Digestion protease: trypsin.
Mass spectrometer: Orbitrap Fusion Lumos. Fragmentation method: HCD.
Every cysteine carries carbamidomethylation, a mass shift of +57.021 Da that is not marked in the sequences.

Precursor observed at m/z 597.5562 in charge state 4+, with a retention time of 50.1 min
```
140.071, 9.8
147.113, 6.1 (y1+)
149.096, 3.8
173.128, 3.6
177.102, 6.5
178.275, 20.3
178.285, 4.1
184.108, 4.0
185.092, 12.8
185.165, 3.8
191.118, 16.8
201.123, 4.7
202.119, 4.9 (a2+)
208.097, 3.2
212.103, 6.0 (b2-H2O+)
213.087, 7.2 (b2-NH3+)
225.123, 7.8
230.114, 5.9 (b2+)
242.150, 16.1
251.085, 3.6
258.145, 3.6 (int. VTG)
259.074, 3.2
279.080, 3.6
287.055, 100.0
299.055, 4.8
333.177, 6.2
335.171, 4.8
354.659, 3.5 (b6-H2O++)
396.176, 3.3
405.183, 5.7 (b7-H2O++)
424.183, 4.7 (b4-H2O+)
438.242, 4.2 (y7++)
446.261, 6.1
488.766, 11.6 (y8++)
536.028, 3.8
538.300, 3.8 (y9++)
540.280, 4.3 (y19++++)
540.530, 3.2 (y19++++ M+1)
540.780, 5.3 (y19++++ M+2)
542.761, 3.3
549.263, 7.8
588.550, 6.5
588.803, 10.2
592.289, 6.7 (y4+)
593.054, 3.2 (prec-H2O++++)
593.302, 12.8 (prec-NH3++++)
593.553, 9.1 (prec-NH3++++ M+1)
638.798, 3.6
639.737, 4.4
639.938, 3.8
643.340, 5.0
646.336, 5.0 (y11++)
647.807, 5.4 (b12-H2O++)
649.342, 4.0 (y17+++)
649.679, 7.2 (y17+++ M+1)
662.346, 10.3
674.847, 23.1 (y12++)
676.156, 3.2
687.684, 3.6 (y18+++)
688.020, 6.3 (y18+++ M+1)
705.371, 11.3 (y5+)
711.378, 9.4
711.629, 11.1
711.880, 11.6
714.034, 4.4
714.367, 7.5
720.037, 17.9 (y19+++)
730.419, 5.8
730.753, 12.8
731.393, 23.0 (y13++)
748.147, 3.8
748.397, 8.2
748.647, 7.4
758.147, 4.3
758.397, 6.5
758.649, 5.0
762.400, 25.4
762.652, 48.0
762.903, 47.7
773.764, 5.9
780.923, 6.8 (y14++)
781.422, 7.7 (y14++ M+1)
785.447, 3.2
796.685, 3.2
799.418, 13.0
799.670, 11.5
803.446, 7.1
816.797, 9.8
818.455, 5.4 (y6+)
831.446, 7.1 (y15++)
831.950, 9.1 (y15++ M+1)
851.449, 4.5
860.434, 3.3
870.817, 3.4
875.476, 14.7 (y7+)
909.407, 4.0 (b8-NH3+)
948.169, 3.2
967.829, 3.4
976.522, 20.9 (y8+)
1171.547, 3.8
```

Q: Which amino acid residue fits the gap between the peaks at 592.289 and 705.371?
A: The residue matching the gap of 113.082 is leucine or isoleucine (L/I), residue mass 113.084.

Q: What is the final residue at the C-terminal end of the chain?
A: K, that is, lysine.

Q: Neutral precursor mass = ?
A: First m/z − 1.00728, then × 4: 2386.196 Da.

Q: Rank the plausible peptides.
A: QTPDFHTVIGDTVTGLLERCK
Estimated confidence: almost certain
Alternatives: -